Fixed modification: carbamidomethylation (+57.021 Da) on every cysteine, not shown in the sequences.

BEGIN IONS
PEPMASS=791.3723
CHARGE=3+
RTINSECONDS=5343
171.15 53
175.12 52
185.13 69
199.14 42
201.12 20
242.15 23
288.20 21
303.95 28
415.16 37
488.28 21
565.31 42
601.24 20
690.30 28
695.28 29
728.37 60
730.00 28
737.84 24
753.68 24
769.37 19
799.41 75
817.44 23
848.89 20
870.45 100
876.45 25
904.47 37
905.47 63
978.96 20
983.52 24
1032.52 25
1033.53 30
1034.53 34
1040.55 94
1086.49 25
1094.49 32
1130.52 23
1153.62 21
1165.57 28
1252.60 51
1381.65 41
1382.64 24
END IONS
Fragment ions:
175.12: y1 +R
288.20: y2 +I
565.31: y5 +GYG
728.37: y6 +Y
799.41: y7 +A
870.45: y8 +A
983.52: y9 +L
1040.55: y10 +G
1153.62: y11 +L
848.89: y16^2
978.96: y18^2 +FL
1094.49: y20^2 +AC
730.00: y20^3
753.68: y21^3 +A
185.13: b2 +LA
242.15: int. GLA
Candidates, best first: {"LAACFLDSMATLGLAAYGYGIR plus a calcium ion in place of two protons (+37.947 Da), site not determined": "strong"}
Neutral mass: 2371.095 Da

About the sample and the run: Species sampled: Mus musculus. Peptides were produced with trypsin as the protease. Fragmentation was carried out by HCD, with Q Exactive HF as the instrument.